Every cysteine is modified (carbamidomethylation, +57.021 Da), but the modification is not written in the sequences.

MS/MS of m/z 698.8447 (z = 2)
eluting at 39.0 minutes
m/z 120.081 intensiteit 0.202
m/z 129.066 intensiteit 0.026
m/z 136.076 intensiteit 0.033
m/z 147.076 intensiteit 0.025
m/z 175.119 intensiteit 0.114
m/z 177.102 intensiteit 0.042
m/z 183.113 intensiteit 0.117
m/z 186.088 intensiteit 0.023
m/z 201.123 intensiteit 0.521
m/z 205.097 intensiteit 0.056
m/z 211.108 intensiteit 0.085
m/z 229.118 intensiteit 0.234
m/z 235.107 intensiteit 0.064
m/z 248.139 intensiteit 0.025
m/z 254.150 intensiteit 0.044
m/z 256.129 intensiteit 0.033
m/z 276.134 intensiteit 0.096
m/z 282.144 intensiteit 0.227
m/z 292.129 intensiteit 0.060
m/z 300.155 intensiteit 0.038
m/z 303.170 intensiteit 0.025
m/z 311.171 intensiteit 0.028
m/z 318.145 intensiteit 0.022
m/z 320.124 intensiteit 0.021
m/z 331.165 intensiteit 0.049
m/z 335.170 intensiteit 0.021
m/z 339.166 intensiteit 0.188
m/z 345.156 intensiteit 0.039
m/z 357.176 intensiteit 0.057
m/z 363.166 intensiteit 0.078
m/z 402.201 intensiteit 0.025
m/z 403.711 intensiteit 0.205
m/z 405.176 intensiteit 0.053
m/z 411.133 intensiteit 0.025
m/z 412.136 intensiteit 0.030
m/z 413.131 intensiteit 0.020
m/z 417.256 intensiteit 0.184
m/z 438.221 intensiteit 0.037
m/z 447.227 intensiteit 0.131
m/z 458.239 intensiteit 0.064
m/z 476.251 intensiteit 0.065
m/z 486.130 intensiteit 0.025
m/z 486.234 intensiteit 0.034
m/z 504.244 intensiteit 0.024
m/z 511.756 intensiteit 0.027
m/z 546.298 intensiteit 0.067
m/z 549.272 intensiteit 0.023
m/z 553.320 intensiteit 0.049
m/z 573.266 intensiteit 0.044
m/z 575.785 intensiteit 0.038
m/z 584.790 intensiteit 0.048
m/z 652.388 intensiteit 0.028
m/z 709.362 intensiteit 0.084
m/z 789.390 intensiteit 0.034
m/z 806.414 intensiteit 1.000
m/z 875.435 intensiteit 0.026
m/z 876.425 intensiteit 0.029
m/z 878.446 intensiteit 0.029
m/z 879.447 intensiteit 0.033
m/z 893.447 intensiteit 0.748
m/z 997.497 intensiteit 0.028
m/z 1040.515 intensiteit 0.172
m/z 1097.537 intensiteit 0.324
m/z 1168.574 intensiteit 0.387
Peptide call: EVAGFSPYEK[GG]R (high, 99%)
Modifications: a diglycine remnant of ubiquitin on K10; Molecular formula: C62H93N17O20; Calculated monoisotopic mass: 1395.6783 Da; Cleavages seen: 9 of 10; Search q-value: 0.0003; Source protein: 60S ribosomal protein L36 (A0A0F7SLD4); Species: Phaffia rhodozyma; Stretches of unproven order: E1-V2
Annotation: [(175.119, "y1 +R"), (417.256, "y2 +K[GG]"), (546.298, "y3 +E"), (709.362, "y4 +Y"), (806.414, "y5 +P"), (403.711, "y5²⁺"), (893.447, "y6 +S"), (447.227, "y6²⁺"), (1040.515, "y7 +F"), (1097.537, "y8 +G"), (549.272, "y8²⁺"), (1168.574, "y9 +A"), (584.790, "y9²⁺"), (229.118, "b2 +EV"), (300.155, "b3 +A"), (357.176, "b4 +G"), (504.244, "b5 +F"), (789.390, "y5-NH3"), (875.435, "y6-H2O"), (876.425, "y6-NH3"), (438.221, "y6-H2O²⁺"), (511.756, "y7-H2O²⁺"), (575.785, "y9-H2O²⁺"), (211.108, "b2-H2O"), (282.144, "b3-H2O"), (339.166, "b4-H2O"), (486.234, "b5-H2O"), (573.266, "b6-H2O"), (201.123, "a2"), (476.251, "a5"), (129.066, "internal-AG"), (177.102, "internal-GF-CO"), (205.097, "internal-GF"), (235.107, "internal-FS"), (276.134, "internal-AGF"), (292.129, "internal-GFS"), (363.166, "internal-AGFS"), (120.081, "Imm-F"), (136.076, "Imm-Y")]

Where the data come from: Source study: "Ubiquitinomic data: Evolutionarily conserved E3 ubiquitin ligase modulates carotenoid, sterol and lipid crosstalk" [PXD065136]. Sample from Phaffia rhodozyma. Sample conditions: strain: CBS 6938; material: cells; time: 12 h culture; extract: K-ε-GG ubiquitin remnant peptide enrichment. Peptides were generated by digestion with trypsin. Which instrument and fragmentation? Q Exactive HF-X and HCD.